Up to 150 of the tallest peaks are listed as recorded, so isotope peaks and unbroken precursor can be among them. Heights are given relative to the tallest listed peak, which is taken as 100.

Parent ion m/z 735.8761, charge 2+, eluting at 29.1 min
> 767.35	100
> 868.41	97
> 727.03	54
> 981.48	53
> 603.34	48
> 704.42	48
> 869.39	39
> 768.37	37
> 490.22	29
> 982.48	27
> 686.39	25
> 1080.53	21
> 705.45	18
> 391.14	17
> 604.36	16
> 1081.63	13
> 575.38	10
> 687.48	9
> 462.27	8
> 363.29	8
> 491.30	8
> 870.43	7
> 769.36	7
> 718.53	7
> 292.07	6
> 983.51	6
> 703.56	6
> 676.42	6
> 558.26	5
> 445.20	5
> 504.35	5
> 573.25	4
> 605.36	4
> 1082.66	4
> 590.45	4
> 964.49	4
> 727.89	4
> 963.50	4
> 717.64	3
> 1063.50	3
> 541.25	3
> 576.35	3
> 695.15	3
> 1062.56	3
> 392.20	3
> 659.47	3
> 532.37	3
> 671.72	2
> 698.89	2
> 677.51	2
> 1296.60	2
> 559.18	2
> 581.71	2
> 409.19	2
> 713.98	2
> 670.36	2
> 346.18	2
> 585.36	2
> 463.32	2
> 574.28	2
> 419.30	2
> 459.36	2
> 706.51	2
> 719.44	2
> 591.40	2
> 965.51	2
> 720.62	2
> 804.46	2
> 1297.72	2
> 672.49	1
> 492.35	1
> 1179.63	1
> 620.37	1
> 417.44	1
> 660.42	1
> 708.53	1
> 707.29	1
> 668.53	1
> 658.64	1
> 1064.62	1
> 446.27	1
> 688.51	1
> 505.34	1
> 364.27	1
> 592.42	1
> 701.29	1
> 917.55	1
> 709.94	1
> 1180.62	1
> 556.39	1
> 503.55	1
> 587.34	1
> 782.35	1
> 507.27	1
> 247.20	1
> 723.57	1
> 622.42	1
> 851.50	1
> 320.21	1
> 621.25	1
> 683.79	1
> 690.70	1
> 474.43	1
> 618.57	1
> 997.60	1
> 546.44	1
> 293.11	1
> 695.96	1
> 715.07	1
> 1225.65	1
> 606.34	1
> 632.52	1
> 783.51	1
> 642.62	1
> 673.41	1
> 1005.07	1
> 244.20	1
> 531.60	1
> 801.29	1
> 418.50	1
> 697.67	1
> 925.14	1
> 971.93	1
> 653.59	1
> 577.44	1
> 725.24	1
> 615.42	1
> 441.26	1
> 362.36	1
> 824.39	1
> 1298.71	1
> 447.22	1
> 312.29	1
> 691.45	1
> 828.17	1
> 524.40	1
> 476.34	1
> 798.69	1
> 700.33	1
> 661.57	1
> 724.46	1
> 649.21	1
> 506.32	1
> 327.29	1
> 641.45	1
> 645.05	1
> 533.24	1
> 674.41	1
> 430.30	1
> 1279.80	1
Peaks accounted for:
ion	m/z
y6	767.35
y7 +T	868.41
y8 +L	981.48
y9 +V	1080.53
y10^2 +V	590.45
b3 +AGY	292.07
b4 +V	391.14
b5 +V	490.22
b6 +L	603.34
b7 +T	704.42
b12	1296.60
y8-H2O	963.50
y8-NH3	964.49
y9-NH3	1063.50
b7-H2O	686.39
a4	363.29
a5	462.27
a6	575.38
a7	676.42
p-H2O^2	727.03
b6+i	604.36
b7-H2O+i	687.48
b7+i	705.45
y6+i	768.37
y7+i	869.39
y8-NH3+i	965.51
y8+i	982.48
y9-NH3+i	1064.62
y9+i	1081.63
b12+i	1297.72
Peptide: AGYVVLTPNM(+15.99)YAR
Confidence: 99%
PTMs: oxidation on M10
Elemental formula: C66H103N17O19S
Calculated monoisotopic mass: 1469.7337 Da
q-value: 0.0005
From protein: Carboxymethylenebutenolidase (clcD, A0A2I7W8B8)
Protein positions: 52-64
Organism: Mycobacterium tuberculosis
Neutral mass: 1469.738 Da
Order not shown by the fragments: A1-Y3, P8-A12

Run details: The sample was prepared from Mycobacterium tuberculosis variant bovis BCG. Protease for the digest: trypsin. Note that the instrument was LTQ Orbitrap Velos Pro. The fragment scans are low resolution (about ±0.5 m/z).